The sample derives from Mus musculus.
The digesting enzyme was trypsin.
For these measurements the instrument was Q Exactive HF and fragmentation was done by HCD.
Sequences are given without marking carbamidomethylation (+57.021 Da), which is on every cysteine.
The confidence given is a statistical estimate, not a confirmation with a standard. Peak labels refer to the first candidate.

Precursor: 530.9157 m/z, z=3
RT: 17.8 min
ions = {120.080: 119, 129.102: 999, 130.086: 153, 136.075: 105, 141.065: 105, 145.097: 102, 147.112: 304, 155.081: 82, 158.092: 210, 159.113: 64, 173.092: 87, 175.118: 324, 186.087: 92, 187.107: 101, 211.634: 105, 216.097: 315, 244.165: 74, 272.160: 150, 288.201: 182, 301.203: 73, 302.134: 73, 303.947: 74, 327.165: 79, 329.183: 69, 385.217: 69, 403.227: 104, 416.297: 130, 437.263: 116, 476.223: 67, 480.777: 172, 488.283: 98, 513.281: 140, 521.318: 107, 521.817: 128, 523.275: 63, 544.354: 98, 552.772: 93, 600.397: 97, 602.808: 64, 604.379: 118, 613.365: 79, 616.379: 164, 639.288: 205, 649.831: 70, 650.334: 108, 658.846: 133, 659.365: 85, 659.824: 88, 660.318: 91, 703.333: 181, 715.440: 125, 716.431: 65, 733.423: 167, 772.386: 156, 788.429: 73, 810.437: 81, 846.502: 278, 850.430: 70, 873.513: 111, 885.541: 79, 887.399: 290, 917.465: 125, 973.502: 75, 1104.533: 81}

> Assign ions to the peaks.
{"y(1)+": 147.112, "y(6)+": 810.437, "y(7)+": 973.502, "y(8)+": 1104.533, "y(8)++": 552.772, "y(10)++": 659.824, "y(11)++": 703.333, "b(2)+": 186.087, "y(1)-H2O+": 129.102, "y(1)-NH3+": 130.086, "a(2)+": 158.092, "imm(Y)": 136.075}

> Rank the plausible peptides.
1. NASDVMYKKDYEK (confidence 90%)

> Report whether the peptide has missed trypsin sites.
Cleavage did not occur after K8 and K9; the total is 2.

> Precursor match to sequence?
Computed m/z 530.9205, giving -9.0 ppm error.

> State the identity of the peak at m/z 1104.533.
m/z 1104.533 represents y(8)+, namely the last 8 residues (MYKKDYEK), charge 1+.

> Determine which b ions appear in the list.
b2.